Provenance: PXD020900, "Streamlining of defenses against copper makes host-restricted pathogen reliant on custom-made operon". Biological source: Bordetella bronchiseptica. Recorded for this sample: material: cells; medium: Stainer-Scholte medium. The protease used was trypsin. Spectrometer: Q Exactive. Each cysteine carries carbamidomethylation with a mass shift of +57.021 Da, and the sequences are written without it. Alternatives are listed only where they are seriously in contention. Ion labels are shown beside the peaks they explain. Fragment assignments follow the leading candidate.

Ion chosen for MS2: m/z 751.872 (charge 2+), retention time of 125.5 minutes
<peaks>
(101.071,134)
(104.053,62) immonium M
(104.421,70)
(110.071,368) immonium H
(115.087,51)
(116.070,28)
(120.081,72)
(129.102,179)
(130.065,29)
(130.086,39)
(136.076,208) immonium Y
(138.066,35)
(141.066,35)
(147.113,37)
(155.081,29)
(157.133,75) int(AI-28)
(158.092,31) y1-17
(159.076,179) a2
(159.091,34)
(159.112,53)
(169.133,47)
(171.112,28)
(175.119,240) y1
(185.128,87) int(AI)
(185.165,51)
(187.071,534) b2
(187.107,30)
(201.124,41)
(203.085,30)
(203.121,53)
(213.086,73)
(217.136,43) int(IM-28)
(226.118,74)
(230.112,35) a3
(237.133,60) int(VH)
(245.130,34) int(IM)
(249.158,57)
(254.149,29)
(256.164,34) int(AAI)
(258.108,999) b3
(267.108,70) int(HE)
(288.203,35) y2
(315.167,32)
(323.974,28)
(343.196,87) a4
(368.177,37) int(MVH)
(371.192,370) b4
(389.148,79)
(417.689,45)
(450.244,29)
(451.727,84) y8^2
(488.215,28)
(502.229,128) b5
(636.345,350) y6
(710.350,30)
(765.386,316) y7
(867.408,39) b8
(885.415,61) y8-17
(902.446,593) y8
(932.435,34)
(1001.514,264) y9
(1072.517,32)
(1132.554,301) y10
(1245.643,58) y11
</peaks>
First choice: DAAIMVHEGGYALR
Reliability: 99%
Formula: C65H103N19O20S; Calculated mass: 1501.7347 Da; Explained intensity: 78%; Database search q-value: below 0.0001; Order not fixed by the main ion series: D1-A2, G9-A12